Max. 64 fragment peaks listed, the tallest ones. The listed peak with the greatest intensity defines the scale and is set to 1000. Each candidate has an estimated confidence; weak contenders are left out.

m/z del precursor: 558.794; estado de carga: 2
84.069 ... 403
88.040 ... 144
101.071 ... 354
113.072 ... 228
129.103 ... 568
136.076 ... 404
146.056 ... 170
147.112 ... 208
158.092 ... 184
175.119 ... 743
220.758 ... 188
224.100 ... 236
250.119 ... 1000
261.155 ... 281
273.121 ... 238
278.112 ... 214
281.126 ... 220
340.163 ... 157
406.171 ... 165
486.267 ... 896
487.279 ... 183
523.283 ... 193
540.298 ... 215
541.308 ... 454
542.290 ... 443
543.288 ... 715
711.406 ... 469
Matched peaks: 250.119 a(2), 486.267 y(4), 129.103 y(1)-H2O, 711.406 y(6), 136.076 Y immonium, 101.071 Q immonium, 261.155 y(2), 278.112 b(2), 147.112 y(1), 406.171 b(3), 340.163 PQN internal
Leading candidate: NYQPKPQNK (firm, 99%)
Modifications: none
Formula: C49H77N15O15
Monoisotopic mass: 1115.5724 Da
Bond coverage: 5 of 8
Protein's organism: Streptococcus pneumoniae
Order not shown by the fragments: N1-Y2, P4-K5, P6-Q7

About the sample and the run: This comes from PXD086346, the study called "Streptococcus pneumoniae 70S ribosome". In terms of species, the sample is from Streptococcus pneumoniae TIGR4. Digestion protease: trypsin. Source instrument: Q Exactive HF.